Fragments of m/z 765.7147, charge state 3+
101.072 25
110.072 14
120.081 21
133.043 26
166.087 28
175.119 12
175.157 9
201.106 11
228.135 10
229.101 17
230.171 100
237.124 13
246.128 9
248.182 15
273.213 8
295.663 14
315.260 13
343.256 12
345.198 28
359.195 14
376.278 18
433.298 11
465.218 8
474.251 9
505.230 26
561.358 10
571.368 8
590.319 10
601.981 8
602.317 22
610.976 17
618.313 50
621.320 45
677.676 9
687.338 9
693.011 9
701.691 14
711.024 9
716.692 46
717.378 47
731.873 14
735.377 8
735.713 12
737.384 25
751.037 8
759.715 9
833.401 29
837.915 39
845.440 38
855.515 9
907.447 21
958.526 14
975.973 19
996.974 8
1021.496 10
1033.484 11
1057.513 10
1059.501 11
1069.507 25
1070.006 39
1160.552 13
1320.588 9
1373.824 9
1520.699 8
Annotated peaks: 166.087 [y1] | 237.124 [y2] | 465.218 [y4] | 621.320 [y5] | 833.401 [y7] | 975.973 [y16^2] | 345.198 [b1] | 505.230 [b2] | 618.313 [b3] | 717.378 [b4] | 845.440 [b5] | 958.526 [b6] | 731.873 [b10^2] | 837.915 [b12^2] | 1059.501 [y9-NH3] | 1160.552 [y10-NH3] | 1320.588 [y11-NH3] | 907.447 [b13-NH3^2] | 1021.496 [b15-NH3^2] | 590.319 [a3] | 759.715 [prec-H2O^3] | 201.106 [int(PM-CO)] | 228.135 [int(VQ)] | 229.101 [int(PM)] | 101.072 [Q immonium] | 120.081 [F immonium] | 133.043 [C(cam) immonium] | 230.171 [tag ion]
Ranked matches: {"[+229.1629]-DC[+57.0215]IVQLC[+57.0215]TSRPDRPMAF": 0.99}
Precursor mass error: +2.2 ppm
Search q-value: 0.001
Neutral mass: 2294.122 Da
Cleavage: one end was not made by the enzyme
Residues whose order the peaks leave open: C7-R10, P11-D12, P14-M15

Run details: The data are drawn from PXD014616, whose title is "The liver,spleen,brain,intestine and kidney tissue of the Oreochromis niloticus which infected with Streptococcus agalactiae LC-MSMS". The origin of the sample is Oreochromis niloticus niloticus. Experimental condition: fraction: 5. Protein cleavage by trypsin. Measured on Q Exactive (HCD).